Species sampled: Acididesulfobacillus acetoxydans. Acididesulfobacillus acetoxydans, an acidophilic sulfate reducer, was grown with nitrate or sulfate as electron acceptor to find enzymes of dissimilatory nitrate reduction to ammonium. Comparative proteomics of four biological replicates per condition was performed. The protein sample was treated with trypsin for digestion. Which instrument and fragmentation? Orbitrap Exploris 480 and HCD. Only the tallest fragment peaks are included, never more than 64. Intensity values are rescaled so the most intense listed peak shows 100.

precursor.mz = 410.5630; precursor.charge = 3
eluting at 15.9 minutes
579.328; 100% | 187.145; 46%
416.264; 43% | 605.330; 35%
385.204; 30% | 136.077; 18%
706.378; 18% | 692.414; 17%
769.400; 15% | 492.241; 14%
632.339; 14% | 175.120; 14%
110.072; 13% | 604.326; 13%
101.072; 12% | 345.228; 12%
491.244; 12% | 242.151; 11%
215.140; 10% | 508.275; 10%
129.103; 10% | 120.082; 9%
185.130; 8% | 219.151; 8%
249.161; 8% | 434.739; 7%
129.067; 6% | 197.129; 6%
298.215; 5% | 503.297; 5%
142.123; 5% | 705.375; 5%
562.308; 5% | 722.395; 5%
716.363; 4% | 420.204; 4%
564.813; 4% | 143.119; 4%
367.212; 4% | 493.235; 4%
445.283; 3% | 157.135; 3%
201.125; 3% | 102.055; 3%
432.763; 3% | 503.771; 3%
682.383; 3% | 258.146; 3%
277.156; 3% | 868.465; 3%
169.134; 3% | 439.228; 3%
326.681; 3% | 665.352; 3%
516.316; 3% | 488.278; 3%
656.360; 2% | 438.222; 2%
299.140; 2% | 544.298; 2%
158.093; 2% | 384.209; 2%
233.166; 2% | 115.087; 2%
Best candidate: TLFVHENTLR (99%)
Chemical formula: C55H88N16O16
Mass error: +8.7 ppm
Bond coverage: 7 of 9
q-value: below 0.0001
Protein match: PucR C-terminal helix-turn-helix domain protein (DEACI_1721, A0A8S0VY46)
Species: Acididesulfobacillus acetoxydans
Measured neutral mass: 1228.667 Da
Order not fixed by the main ion series: N7-L9
Peak identities:
102.055,immonium E
110.072,immonium H
120.082,immonium F
158.093,y1-17
175.120,y1
187.145,a2
197.129,b2-18
215.140,b2
385.204,y6^2+
434.739,y7^2+
503.297,y4
508.275,y8^2+
564.813,y9^2+
632.339,y5
769.400,y6
868.465,y7
Probably co-isolated: GAIYAGIR (2+), giving b2 129.067, b3 242.151, y3 345.228, y4 416.264, y5 579.328, y6 692.414